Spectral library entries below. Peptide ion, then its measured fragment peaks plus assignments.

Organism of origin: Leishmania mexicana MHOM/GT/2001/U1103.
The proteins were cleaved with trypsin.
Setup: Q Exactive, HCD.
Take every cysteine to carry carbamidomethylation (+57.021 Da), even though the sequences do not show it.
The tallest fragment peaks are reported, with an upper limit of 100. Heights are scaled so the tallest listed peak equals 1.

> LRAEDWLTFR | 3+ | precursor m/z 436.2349
- 183.125 = 0.013
- 187.087 = 0.043
- 190.098 = 0.047
- 198.127 = 0.028
- 201.087 = 0.019 <internal-AE>
- 204.134 = 0.012
- 211.144 = 0.015
- 221.128 = 0.176 <internal-TF-CO>
- 231.113 = 0.015 <internal-TF-H2O>
- 249.122 = 0.045 <internal-TF>
- 253.166 = 0.168 <b2-NH3+>
- 255.149 = 0.016
- 270.192 = 0.061 <b2+>
- 274.119 = 0.023
- 305.161 = 0.105 <y2-NH3+>
- 313.233 = 0.026 <a3+>
- 316.115 = 0.015 <internal-AED>
- 322.187 = 0.151 <y2+>
- 324.203 = 0.034 <b3-NH3+>
- 341.229 = 0.024 <b3+>
- 344.173 = 0.023
- 351.203 = 0.017
- 354.184 = 0.026
- 362.183 = 0.015
- 363.189 = 0.032
- 363.686 = 0.015
- 372.196 = 0.065
- 379.207 = 0.060
- 388.198 = 0.022
- 405.223 = 0.015 <y3-H2O+>
- 406.208 = 0.045 <y3-NH3+>
- 423.235 = 0.671 <y3+>
- 433.219 = 0.017
- 442.277 = 0.080 <a4+>
- 453.246 = 0.016 <b4-NH3+>
- 455.189 = 0.028
- 470.272 = 0.130 <b4+>
- 472.216 = 0.017 <internal-RAED>
- 487.300 = 0.034
- 492.290 = 0.014
- 513.314 = 0.137
- 518.308 = 0.082 <y4-H2O+>
- 519.301 = 0.024
- 536.319 = 0.250 <y4+>
- 567.288 = 0.041 <b5-H2O+>
- 568.274 = 0.029 <b5-NH3+>
- 585.299 = 1.000 <b5+>
- 602.326 = 0.013
- 642.317 = 0.026
- 660.378 = 0.019
- 709.387 = 0.015
- 722.398 = 0.017 <y5+>
- 727.405 = 0.051
- 743.382 = 0.064 <a6+>
- 755.407 = 0.021
- 771.378 = 0.170 <b6+>
- 856.472 = 0.015
ID confidence: near certain, 99%